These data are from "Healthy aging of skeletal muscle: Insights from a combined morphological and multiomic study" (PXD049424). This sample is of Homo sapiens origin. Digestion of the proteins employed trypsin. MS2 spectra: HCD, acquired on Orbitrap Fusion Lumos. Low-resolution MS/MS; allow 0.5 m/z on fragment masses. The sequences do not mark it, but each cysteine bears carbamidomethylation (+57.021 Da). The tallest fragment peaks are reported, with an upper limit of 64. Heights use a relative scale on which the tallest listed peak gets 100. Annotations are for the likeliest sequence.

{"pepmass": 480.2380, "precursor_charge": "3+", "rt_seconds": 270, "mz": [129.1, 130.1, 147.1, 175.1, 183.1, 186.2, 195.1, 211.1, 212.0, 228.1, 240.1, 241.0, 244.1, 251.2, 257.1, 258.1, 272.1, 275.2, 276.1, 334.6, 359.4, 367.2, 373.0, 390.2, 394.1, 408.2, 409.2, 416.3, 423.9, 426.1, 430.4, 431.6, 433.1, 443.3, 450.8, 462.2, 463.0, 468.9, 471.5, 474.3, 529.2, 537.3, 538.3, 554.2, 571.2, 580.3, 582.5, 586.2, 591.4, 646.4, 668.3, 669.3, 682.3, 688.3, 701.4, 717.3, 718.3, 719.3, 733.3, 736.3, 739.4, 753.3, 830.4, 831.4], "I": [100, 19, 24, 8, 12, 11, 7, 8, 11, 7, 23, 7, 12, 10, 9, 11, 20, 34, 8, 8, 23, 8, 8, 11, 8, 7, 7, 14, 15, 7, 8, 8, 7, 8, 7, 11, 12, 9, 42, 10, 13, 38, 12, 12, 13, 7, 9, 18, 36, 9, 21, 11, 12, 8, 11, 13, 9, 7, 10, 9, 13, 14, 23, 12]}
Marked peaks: {"129.1": "y1-H2O", "537.3": "y4", "591.4": "y10++", "275.2": "y2", "147.1": "y1", "240.1": "b2-H2O", "668.3": "y5", "753.3": "b7-H2O", "739.4": "y6", "682.3": "b6-H2O", "538.3": "y4 isotope", "390.2": "y3", "258.1": "b2", "669.3": "y5 isotope", "474.3": "parent-H2O+++", "257.1": "y2-H2O"}
Peptide candidates:
- EQGKEQAMFDKK - 99%
Modified residues: none
Chemical formula: C61H99N17O21S
Monoisotopic mass: 1437.6922 Da
Intensity explained: 41%
Cleavages seen: 7 of 11
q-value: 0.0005
Precursor neutral mass: 1437.692 Da
Residues the ladder does not order: E1-Q2, G3-Q6